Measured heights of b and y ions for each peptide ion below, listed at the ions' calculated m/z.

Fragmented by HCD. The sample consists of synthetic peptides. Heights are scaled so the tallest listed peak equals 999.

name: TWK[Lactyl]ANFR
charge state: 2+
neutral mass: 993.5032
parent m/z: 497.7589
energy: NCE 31
707.383: 999 "y5" | 507.267: 507 "y4" | 288.134: 192 "b2" | 436.230: 108 "y3" | 447.235: 108 "y6²⁺" |
175.119: 108 "y1" | 354.195: 44 "y5²⁺" | 893.463: 40 "y6" | 488.250: 39 "b3" | 322.187: 24 "y2" |
673.330: 10 "b5" | 559.287: 8 "b4" | 337.169: 5 "b5²⁺" | 820.399: 1 "b6"

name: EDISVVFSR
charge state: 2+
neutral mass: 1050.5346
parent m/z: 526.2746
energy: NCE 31
508.288: 999 "y4" | 694.388: 863 "y6" | 245.077: 537 "b2" | 409.219: 445 "y3" | 607.356: 440 "y5" |
175.119: 272 "y1" | 262.151: 193 "y2" | 807.472: 147 "y7" | 544.261: 86 "b5" | 304.182: 66 "y5²⁺" |
445.193: 56 "b4" | 358.161: 36 "b3" | 254.648: 16 "y4²⁺"

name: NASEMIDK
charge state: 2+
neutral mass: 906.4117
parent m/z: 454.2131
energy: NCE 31
722.339: 999 "y6" | 262.140: 922 "y2" | 186.087: 540 "b2" | 506.264: 437 "y4" | 375.224: 407 "y3" |
147.113: 392 "y1" | 635.307: 211 "y5" | 793.376: 208 "y7" | 273.119: 64 "b3" | 397.192: 19 "y7²⁺" |
361.673: 16 "y6²⁺" | 253.636: 9 "y4²⁺" | 318.157: 4 "y5²⁺" | 402.162: 2 "b4"

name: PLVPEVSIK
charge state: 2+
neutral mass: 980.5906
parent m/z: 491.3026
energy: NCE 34
211.144: 999 "b2" | 672.393: 894 "y6" | 771.461: 339 "y7" | 347.229: 175 "y3" | 884.545: 141 "y8" |
446.297: 140 "y4" | 310.213: 108 "b3" | 147.113: 106 "y1" | 336.700: 56 "y6²⁺" | 260.197: 45 "y2" |
575.340: 43 "y5" | 536.308: 12 "b5" | 635.376: 10 "b6" | 722.408: 9 "b7"

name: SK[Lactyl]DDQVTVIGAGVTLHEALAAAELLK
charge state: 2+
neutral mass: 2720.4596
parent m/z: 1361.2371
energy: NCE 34
1663.938: 999 "y17" | 288.155: 624 "b2" | 1777.022: 583 "y18" | 646.268: 568 "b5" | 403.182: 519 "b3" |
1165.658: 474 "y11" | 518.209: 381 "b4" | 1535.879: 367 "y15" | 745.336: 345 "b6" | 1977.138: 250 "y20" |
1379.789: 248 "y13" | 1028.599: 235 "y10" | 899.556: 221 "y9" | 846.384: 219 "b7" | 715.435: 209 "y7" |
1876.090: 178 "y19" | 573.361: 167 "y5" | 1606.916: 165 "y16" | 828.519: 164 "y8" | 1278.742: 155 "y12" |
373.281: 154 "y3" | 260.197: 153 "y2" | 147.113: 126 "y1" | 644.398: 116 "y6" | 1478.858: 105 "y14" |
945.452: 94 "b8" | 832.473: 83 "y17²⁺" | 1058.536: 77 "b9" | 502.324: 67 "y4"

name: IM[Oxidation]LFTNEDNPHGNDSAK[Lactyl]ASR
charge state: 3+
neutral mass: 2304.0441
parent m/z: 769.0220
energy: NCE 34
261.127: 999 "b2" | 977.465: 825 "y9" | 1211.576: 718 "y11" | 892.893: 388 "y16²⁺" | 1022.970: 370 "y18²⁺" |
1114.524: 322 "y10" | 374.211: 304 "b3" | 691.373: 302 "y6" | 966.428: 298 "y17²⁺" | 557.765: 238 "y10²⁺" |
606.292: 235 "y11²⁺" | 920.443: 175 "y8" | 842.370: 151 "y15²⁺" | 175.119: 143 "y1" | 1325.619: 134 "y12" |
806.400: 126 "y7" | 333.188: 100 "y3" | 720.827: 96 "y13²⁺" | 262.151: 90 "y2" | 663.313: 80 "y12²⁺" |
533.304: 76 "y4" | 1440.646: 62 "y13" | 785.348: 56 "y14²⁺" | 604.341: 30 "y5"

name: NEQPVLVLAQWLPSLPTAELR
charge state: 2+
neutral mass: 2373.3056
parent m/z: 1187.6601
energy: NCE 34
983.552: 999 "y9" | 1282.715: 311 "y11" | 1481.811: 307 "y13" | 1096.636: 297 "y10" | 1594.895: 287 "y14" |
372.151: 267 "b3" | 686.383: 256 "y6" | 1410.774: 206 "y12" | 288.203: 152 "y2" | 1693.964: 131 "y15" |
244.093: 117 "b2" | 175.119: 87 "y1" | 1807.048: 86 "y16" | 568.273: 85 "b5" | 681.357: 74 "b6" |
780.425: 65 "b7" | 886.499: 42 "y8" | 893.509: 36 "b8" | 469.204: 34 "b4" | 488.283: 29 "y4" |
417.246: 29 "y3" | 799.467: 27 "y7" | 964.546: 19 "b9" | 1278.684: 19 "b11"

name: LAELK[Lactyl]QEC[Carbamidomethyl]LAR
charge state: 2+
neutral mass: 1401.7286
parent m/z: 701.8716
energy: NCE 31
185.128: 999 "b2" | 314.171: 910 "b3" | 175.119: 478 "y1" | 246.156: 306 "y2" | 427.255: 199 "b4" |
359.240: 123 "y3" | 627.371: 103 "b5" | 884.472: 21 "b7" | 1157.587: 10 "b9" | 755.430: 7 "b6" |
1218.615: 3 "y9" | 776.372: 2 "y6"